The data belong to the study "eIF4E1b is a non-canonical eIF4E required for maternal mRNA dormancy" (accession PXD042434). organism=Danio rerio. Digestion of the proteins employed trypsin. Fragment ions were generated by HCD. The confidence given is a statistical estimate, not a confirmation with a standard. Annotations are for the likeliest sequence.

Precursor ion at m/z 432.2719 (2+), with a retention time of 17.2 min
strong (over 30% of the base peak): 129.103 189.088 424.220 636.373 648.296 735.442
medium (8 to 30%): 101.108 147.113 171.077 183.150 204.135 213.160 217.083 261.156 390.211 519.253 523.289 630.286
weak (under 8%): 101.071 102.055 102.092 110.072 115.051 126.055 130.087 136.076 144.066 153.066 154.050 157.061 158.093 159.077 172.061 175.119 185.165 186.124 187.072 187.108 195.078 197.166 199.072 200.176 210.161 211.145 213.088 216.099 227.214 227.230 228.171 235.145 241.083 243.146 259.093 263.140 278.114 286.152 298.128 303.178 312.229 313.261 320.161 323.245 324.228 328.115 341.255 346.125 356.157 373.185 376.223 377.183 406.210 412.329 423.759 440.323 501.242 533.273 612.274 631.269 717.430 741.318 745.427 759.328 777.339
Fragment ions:
147.11: y1 +K
204.14: y2 +G
261.16: y3 +G
424.22: y4 +Y
523.29: y5 +V
636.37: y6 +I
735.44: y7 +V
228.17: b2 +KV
341.26: b3 +I
440.32: b4 +V
717.43: b7 +YGG
129.10: y1-H2O
130.09: y1-NH3
186.12: y2-H2O
187.11: y2-NH3
243.15: y3-H2O
406.21: y4-H2O
210.16: b2-H2O
211.15: b2-NH3
323.25: b3-H2O
324.23: b3-NH3
101.11: a1
200.18: a2
313.26: a3
412.33: a4
423.76: parent-NH3++
278.11: internal YGG
312.23: internal VIV
320.16: internal VYG
376.22: internal IVY
377.18: internal VYGG
136.08: immonium Y
Possible identities:
* KVIVYGGK	almost certain
Mods: none
Monoisotopic mass: 862.5276 Da
Mass error: +1.9 ppm
Explained intensity: 56%
Measured neutral mass: 862.529 Da
Order not fixed by the main ion series: none